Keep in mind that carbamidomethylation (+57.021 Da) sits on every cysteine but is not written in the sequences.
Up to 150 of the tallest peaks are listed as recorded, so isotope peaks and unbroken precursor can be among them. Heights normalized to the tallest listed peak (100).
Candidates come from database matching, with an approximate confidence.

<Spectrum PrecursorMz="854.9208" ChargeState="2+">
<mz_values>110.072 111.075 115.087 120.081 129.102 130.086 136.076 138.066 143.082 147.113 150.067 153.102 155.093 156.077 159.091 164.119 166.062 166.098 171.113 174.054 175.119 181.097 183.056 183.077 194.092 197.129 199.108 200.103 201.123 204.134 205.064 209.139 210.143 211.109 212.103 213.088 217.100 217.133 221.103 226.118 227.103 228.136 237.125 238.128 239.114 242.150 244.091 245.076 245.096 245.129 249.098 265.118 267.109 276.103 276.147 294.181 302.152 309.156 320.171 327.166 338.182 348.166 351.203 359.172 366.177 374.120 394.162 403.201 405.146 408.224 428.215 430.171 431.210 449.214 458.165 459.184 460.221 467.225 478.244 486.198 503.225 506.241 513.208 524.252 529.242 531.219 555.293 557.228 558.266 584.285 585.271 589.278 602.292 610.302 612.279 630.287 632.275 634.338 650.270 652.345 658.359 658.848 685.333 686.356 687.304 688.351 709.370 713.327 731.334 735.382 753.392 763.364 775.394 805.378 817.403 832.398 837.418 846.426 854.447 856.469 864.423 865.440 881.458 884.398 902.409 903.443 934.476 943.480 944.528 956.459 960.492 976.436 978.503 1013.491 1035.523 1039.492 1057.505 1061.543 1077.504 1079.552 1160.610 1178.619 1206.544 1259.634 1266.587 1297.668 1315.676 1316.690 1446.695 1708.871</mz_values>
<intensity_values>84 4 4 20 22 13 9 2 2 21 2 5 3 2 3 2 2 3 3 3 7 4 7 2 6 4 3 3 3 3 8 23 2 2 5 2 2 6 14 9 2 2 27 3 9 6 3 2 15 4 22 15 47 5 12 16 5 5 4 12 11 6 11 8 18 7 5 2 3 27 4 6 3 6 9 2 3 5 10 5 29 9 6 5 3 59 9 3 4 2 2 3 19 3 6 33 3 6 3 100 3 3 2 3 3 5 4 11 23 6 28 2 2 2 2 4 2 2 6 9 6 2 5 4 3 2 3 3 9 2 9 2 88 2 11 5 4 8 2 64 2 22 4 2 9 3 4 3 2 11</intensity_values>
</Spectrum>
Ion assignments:
mz,ion
110.072,Imm-H
111.075,Imm-H M+1
120.081,Imm-F
129.102,y1-H2O
130.086,y1-NH3
136.076,Imm-Y
147.113,y1
171.113,internal-TP-CO
181.097,internal-TP-H2O
199.108,internal-TP
201.123,internal-VT
217.133,internal-PF-CO
226.118,internal-PQ
237.125,a2
238.128,a2 M+1
239.114,internal-EH-CO
245.129,internal-PF
249.098,internal-EH-H2O
265.118,b2
267.109,internal-EH
294.181,y2
302.152,internal-PFG
309.156,internal-TPQ-H2O
320.171,internal-HVT-H2O
327.166,internal-TPQ
338.182,internal-HVT
348.166,internal-EHV-H2O
351.203,y3
359.172,internal-PFGG
366.177,internal-EHV
394.162,b3
408.224,y4
428.215,internal-TPQT
430.171,internal-YEH
467.225,internal-EHVT
503.225,a4
506.241,internal-PFGGF
513.208,b4-H2O
529.242,internal-YEHV
531.219,b4
555.293,y5
602.292,a5
612.279,b5-H2O
630.287,b5
652.345,y6
713.327,b6-H2O
731.334,b6
735.382,y7-H2O
753.392,y7
864.423,y8-NH3
881.458,y8
960.492,y9-H2O
978.503,y9
1039.492,b9-H2O
1061.543,y10-H2O
1079.552,y10
1160.610,y11-H2O
1178.619,y11
1297.668,y12-H2O
1315.676,y12
1316.690,y12 M+1
Plausible peptides:
  TYEHVTPQTPFGGFK: high
Molecular formula: C80H113N19O23; Mass error: +0.8 ppm; Explained intensity: 73%; Bonds covered: 13 of 14; Precursor neutral mass: 1707.827 Da; Termini: one end was not made by the enzyme; Residues the ladder does not order: T1-Y2

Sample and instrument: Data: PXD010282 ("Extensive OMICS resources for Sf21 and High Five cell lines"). Organisms in this study: Spodoptera frugiperda and Trichoplusia ni. Sample conditions: strain: Sf21; material: cells; extract: tryptic peptides, high pH reversed-phase prefractionated; method: MaxQuant Andromeda peak list, HCD FTMS. The protease used was trypsin. The software merged each recognised isotope cluster into one peak at charge 1.